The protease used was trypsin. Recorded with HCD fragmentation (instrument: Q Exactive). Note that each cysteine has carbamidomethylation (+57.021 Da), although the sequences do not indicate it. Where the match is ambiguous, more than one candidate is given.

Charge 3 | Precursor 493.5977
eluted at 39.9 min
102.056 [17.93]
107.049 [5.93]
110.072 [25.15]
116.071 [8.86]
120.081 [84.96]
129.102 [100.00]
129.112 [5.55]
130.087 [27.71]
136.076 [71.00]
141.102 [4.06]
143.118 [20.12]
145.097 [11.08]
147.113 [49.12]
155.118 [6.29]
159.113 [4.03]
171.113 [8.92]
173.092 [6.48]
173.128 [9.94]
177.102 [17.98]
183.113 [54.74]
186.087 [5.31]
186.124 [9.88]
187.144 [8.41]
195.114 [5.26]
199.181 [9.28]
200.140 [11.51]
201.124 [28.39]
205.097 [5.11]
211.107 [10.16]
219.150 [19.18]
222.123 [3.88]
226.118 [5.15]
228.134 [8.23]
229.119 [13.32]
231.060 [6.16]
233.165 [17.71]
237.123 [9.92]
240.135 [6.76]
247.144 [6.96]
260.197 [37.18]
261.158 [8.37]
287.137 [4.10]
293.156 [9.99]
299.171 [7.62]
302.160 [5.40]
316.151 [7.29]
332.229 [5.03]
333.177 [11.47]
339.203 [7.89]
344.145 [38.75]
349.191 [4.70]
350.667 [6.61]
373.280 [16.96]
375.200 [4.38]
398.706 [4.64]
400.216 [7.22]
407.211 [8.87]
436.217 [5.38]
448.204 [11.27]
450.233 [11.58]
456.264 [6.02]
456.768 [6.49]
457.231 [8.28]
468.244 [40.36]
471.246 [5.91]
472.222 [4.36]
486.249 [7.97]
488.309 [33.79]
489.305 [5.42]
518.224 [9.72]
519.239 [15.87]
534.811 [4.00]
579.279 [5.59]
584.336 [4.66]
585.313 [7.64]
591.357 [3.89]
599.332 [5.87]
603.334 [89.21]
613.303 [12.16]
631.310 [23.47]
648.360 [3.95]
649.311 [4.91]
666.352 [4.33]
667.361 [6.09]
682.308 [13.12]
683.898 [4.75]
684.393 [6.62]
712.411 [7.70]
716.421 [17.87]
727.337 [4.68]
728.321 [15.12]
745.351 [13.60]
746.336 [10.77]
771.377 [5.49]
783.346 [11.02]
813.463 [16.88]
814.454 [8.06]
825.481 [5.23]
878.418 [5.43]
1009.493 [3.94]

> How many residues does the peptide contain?
Residues: 12.

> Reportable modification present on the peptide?
Negative.

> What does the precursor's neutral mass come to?
1477.771 Da [(m/z − 1.00728) × 3].

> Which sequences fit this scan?
EVKEYNIDDLLK (99%)

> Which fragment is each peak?
102.056,a1
129.102,y1-H2O
130.087,y1-NH3
136.076,Imm-Y
147.113,y1
187.144,y3 2+
201.124,a2
211.107,b2-H2O
229.119,b2
260.197,y2
339.203,b3-H2O
344.145,int(IDD)
373.280,y3
457.231,int(IDDL)
468.244,b4-H2O
486.249,b4
488.309,y4
603.334,y5
631.310,b5-H2O
649.311,b5
716.421,y6
745.351,b6-H2O
746.336,b6-NH3

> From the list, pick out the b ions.
b2, b4 and b5.

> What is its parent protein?
Lipoprotein (ANACAC_00816, B0MB89, Anaerostipes caccae), residues 24 to 35.

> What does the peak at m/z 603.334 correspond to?
The peak at m/z 603.334 is assigned to y5, which represents the last 5 residues (DDLLK), charge 1+.

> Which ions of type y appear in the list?
y1, y2, y3, y4, y5 and y6.